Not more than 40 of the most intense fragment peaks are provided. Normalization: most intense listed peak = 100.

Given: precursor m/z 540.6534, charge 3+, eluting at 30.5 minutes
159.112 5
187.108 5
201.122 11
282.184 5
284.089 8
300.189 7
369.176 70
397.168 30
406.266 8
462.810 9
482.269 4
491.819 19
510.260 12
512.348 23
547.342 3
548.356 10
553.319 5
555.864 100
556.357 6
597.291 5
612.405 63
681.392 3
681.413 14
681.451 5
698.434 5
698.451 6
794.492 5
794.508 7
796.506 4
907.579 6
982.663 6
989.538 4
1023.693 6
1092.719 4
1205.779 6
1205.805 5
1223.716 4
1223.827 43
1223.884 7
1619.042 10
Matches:
1) (-17.03)-QGDILSVIIPRARAK 0.99
Molecular formula: C72H126N22O20 | Monoisotopic mass: 1618.9519 Da | Precursor mass error: -8.3 ppm | Explained intensity: 83% | Protein's organism: Homo sapiens | Residues the ladder does not order: Q1-D3, P10-K15
Peaks accounted for:
698.43,y6
406.27,y7^2+
462.81,y8^2+
1023.69,y9
512.35,y9^2+
555.86,y10^2+
1223.83,y11
612.41,y11^2+
284.09,b3
397.17,b4
510.26,b5
597.29,b6
201.12,y2-17
681.41,y6-17
794.49,y7-17
907.58,y8-17
1092.72,y10-18
547.34,y10-17^2+
1205.78,y11-18
369.18,a4
482.27,a5
159.11,internal-SV-28
187.11,internal-SV
282.18,internal-LSV-18
300.19,internal-LSV
556.36,y10^2+ M+1

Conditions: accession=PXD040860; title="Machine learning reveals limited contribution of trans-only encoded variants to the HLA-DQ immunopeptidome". Species: Homo sapiens. HLA-DQ-bound peptides were purified with an HLA-DQ-specific antibody from 16 HLA-homozygous B lymphoblastoid cell lines covering 14 frequent HLA-DQ molecules. The data were used to train and evaluate a peptide presentation predictor and to test whether trans-only HLA-DQ alpha/beta variants contribute to the HLA-DQ immunopeptidome. Each cell line's eluate was fractionated by reversed-phase HPLC, and each fraction was run separately. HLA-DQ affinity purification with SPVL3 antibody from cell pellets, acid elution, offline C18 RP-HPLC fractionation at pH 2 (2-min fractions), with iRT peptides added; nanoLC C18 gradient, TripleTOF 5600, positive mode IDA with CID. Sample conditions: run type: fraction series; strain: IHW09060; material: HLA-homozygous B lymphoblastoid cells; medium: RPMI with 15% fetal bovine serum and sodium pyruvate; extract: HLA-DQ-bound peptides (SPVL3 antibody affinity eluate); fraction: RP-HPLC fraction 24. The peptides were not produced by a protease digestion step. The mass spectrometer used for acquisition was TripleTOF 5600.